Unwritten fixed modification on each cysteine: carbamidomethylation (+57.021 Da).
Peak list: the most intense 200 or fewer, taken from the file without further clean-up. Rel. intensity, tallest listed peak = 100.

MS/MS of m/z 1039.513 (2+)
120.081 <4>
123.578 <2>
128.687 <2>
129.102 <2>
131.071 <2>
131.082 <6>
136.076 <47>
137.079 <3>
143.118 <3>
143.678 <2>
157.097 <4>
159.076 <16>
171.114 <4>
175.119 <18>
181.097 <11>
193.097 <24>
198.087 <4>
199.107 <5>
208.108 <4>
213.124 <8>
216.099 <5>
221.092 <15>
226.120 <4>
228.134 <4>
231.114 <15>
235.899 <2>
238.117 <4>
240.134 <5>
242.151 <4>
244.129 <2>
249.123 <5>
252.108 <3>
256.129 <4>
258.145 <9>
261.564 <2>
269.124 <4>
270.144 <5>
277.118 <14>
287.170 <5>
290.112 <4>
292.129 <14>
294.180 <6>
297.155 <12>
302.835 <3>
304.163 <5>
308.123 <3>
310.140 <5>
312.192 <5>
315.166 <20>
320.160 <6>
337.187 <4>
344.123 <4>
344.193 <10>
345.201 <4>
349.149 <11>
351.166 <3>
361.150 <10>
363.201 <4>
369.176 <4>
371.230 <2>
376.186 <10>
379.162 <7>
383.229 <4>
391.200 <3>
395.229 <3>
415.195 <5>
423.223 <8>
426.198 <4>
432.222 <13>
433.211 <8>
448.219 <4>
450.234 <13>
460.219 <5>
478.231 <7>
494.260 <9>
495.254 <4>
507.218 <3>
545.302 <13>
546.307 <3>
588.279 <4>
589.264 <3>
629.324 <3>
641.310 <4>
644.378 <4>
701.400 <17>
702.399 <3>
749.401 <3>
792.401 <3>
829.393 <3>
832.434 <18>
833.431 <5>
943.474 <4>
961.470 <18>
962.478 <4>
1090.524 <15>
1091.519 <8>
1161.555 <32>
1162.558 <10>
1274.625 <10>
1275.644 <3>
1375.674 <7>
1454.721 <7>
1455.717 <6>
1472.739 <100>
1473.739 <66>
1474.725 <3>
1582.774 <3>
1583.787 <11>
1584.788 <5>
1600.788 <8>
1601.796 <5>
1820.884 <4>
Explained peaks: 175.12 [y1] | 304.16 [y2] | 432.22 [y3] | 545.30 [y4] | 644.38 [y5] | 701.40 [y6] | 832.43 [y7] | 961.47 [y8] | 1090.52 [y9] | 1161.56 [y10] | 1274.63 [y11] | 1375.67 [y12] | 1472.74 [y13] | 1600.79 [y14] | 1820.88 [y16] | 159.08 [b2] | 258.15 [b3] | 315.17 [b4] | 478.23 [b5] | 415.20 [y3-NH3] | 943.47 [y8-H2O] | 1454.72 [y13-H2O] | 1582.77 [y14-H2O] | 1583.79 [y14-NH3] | 792.40 [y14-NH3++] | 240.13 [b3-H2O] | 297.16 [b4-H2O] | 460.22 [b5-H2O] | 588.28 [b6-H2O] | 589.26 [b6-NH3] | 131.08 [a2] | 287.17 [a4] | 450.23 [a5] | 129.10 [internal VG-CO] | 143.12 [internal AV-CO] | 157.10 [internal VG] | 171.11 [internal AV] | 181.10 [internal PT-H2O] | 193.10 [internal GY-CO] | 199.11 [internal PT] | 221.09 [internal GY] | 226.12 [internal QP] | 228.13 [internal AVG] | 242.15 [internal LQ] | 292.13 [internal YQ] | 294.18 [internal PTL-H2O] | 312.19 [internal PTL] | 320.16 [internal VGY] | 349.15 [internal GYQ] | 383.23 [internal PTLA] | 391.20 [internal AVGY] | 448.22 [internal VGYQ] | 641.31 [internal PTLAEE] | 136.08 [Imm-Y] | 137.08 [Imm-Y iso1] | 546.31 [y4 iso1] | 702.40 [y6 iso1] | 833.43 [y7 iso1] | 962.48 [y8 iso1] | 1091.52 [y9 iso1] | 1162.56 [y10 iso1] | 1455.72 [y13-H2O iso1] | 1473.74 [y13 iso1] | 1584.79 [y14-NH3 iso1] | 1601.80 [y14 iso1]
Top candidate: SAVGYQPTLAEEMGVLQER, probability 99%
Explained intensity: 76%
Bonds covered: 17 of 18
Protein: ATP synthase subunit beta (atpD, B4F0E7)
Location: 264-282
Termini: one end was not made by the enzyme

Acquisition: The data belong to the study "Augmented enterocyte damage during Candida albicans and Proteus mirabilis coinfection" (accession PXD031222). Species listed for the study: Candida albicans and Proteus mirabilis HI4320. Sample conditions: strain: HI4320; medium: KBM cell culture medium; treatment: none (unconditioned medium); time: 5 h. Proteolytic enzyme: trypsin. Instrument: Q Exactive HF.